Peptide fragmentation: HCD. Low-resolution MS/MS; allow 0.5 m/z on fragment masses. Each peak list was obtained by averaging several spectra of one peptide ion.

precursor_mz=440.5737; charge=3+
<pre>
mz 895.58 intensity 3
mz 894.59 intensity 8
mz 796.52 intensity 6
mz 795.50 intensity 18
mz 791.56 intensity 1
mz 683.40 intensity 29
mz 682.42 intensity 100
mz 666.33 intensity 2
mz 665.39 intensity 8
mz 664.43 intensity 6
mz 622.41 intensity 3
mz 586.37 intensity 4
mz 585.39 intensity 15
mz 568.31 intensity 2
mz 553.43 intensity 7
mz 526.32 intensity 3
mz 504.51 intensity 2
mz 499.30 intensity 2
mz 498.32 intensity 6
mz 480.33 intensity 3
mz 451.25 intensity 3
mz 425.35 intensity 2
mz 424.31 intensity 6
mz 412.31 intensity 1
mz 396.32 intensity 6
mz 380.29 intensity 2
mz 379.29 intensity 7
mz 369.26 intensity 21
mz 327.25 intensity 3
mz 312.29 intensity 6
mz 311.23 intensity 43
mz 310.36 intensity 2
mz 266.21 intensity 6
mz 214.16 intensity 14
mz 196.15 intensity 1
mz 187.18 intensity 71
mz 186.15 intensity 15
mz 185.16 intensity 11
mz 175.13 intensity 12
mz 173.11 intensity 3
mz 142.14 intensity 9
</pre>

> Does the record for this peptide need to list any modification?
Negative.

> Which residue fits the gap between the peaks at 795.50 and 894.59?
The separation is 99.09, consistent with valine (V) at residue mass 99.07.

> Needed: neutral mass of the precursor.
1318.699 Da, which is the difference m/z − 1.00728 multiplied by 3.

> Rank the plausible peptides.
TIPNVIPSEHGR (firm)

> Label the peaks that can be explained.
682.42 [y6], 187.18 [a2], 683.40 [y6 M+1], 369.26 [y3], 795.50 [y7], 585.39 [y5], 175.13 [y1], 185.16 [y3++], 894.59 [y8], 665.39 [y6-NH3], 553.43 [y10++], 312.29 [b3], 664.43 [y6-H2O], 498.32 [y4], 796.52 [y7 M+1], 586.37 [y5 M+1], 895.58 [y8 M+1], 480.33 [y4-H2O], 666.33 [y6-NH3 M+1], 499.30 [y4 M+1]

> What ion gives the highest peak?
The peak at m/z 682.42 is y6: the last 6 residues (PSEHGR), charge 1+.

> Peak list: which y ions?
y1, y3, y4, y5, y6, y7, y8 and y10.

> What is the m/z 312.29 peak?
The m/z 312.29 peak is b3, meaning the first 3 residues (TIP), charge 1+.